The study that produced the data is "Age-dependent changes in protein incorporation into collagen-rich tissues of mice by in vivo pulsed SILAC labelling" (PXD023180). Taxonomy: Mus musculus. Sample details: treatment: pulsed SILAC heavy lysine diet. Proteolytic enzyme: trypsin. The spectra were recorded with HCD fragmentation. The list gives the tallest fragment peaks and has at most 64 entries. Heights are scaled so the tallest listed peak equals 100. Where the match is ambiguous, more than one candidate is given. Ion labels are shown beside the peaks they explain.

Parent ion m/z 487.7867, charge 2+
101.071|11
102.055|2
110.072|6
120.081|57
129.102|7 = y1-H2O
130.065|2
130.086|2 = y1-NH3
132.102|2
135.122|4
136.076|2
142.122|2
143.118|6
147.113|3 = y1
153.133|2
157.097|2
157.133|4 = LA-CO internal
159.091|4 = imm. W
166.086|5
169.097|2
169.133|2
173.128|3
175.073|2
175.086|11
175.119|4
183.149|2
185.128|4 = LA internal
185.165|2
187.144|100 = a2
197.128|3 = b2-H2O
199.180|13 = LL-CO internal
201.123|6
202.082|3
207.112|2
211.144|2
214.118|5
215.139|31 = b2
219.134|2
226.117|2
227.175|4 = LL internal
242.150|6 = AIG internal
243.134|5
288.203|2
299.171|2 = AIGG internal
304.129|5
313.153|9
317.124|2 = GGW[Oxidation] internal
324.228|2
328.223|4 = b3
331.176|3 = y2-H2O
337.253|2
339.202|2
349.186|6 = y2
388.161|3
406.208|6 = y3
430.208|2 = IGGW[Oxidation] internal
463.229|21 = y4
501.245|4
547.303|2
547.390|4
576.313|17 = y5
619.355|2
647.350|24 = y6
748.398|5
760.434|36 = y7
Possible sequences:
1. TLLAIGGW[Oxidation]K (90%)
Monoisotopic mass: 973.5597 Da
Precursor error: -0.8 ppm
Matched intensity: 61%
Backbone bonds with an ion: 7 of 8
Neutral mass: 973.559 Da